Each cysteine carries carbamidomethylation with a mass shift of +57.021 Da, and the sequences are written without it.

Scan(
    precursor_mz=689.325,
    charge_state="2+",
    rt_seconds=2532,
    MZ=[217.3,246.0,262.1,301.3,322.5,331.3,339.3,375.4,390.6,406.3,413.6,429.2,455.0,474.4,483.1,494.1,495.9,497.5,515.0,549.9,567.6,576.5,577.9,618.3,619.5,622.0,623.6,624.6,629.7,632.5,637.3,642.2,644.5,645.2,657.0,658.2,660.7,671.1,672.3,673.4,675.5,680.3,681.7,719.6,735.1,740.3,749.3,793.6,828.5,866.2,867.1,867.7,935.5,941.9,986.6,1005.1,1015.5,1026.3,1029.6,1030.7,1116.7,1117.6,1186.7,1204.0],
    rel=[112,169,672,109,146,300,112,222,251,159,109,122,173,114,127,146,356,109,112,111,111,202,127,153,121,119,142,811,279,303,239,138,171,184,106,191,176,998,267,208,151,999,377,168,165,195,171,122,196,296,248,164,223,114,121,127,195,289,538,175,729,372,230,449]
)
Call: NFSYFDTQLSR (very strong)
Modifications: none; Theoretical neutral mass: 1376.6361 Da; Explained intensity: 30%; Order not fixed by the main ion series: Y4-F5, D6-Q8, L9-R11
Identified fragments: 375.4: y3 | 719.6: y6 | 1029.6: y8 | 1116.7: y9 | 632.5: y10 2+ | 331.3: b3-H2O | 642.2: b5-NH3 | 262.1: b2 or y2 | 680.3: p-H2O 2+ | 1030.7: y8 isotope | 1117.6: y9 isotope

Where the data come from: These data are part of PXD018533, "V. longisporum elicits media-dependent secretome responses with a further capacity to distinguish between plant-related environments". In terms of species, the sample is from Verticillium longisporum. Recorded for this sample: strain: Vl43; material: culture supernatant (exoproteome); medium: simulated xylem medium; time: 4 days in test medium after 4 days pre-culture. The protein sample was treated with trypsin for digestion. Fragmentation: CID; instrument: LTQ Orbitrap Velos. MS2 resolution: low (0.5 m/z tolerance).